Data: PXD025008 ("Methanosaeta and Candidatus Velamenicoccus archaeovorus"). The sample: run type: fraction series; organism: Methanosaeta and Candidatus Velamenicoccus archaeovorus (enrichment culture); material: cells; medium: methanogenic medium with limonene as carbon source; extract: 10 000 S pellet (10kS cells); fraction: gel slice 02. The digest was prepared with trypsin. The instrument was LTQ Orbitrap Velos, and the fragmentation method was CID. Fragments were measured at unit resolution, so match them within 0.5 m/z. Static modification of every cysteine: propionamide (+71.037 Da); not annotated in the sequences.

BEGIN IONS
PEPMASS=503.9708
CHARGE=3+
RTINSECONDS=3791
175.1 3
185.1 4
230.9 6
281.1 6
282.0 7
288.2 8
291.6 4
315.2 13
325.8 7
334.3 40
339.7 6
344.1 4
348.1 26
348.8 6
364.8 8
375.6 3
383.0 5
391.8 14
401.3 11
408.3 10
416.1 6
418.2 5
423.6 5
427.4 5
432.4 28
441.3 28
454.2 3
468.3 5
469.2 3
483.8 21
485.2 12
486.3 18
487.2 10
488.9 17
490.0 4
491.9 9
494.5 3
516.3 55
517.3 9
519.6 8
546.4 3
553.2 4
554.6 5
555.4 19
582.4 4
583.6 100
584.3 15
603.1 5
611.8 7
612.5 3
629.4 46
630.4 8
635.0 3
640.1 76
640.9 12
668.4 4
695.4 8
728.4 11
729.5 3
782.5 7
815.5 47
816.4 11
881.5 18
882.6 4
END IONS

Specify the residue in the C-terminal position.
The residue is arginine (R).

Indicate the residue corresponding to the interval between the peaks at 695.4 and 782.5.
That is a gap of 87.1, so it matches serine (S) (residue mass 87.0).

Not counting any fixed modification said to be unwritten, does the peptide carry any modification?
Modifications to report: none.

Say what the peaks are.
{"y1+": 175.1, "y2+": 288.2, "y3+": 401.3, "y4+": 516.3, "y5+": 629.4, "y5++": 315.2, "y6+": 728.4, "y6++": 364.8, "y7+": 815.5, "y7++": 408.3, "y11++": 635.0, "b4+": 485.2, "b5+": 582.4, "b5++": 291.6, "b6+": 695.4, "b6++": 348.1, "b7+": 782.5, "b7++": 391.8, "b8+": 881.5, "b8++": 441.3, "b10++": 555.4, "b11++": 611.8, "b12++": 668.4, "b4-NH3+": 468.3, "b8-H2O++": 432.4, "b9-H2O++": 488.9, "y4+ isotope": 517.3, "y5+ isotope": 630.4, "y6+ isotope": 729.5, "y7+ isotope": 816.4, "b8+ isotope": 882.6}

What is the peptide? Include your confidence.
IKENPLSVIDLIR (confidence 99%)

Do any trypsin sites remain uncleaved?
The enzyme failed to cut after K2, giving a count of 1.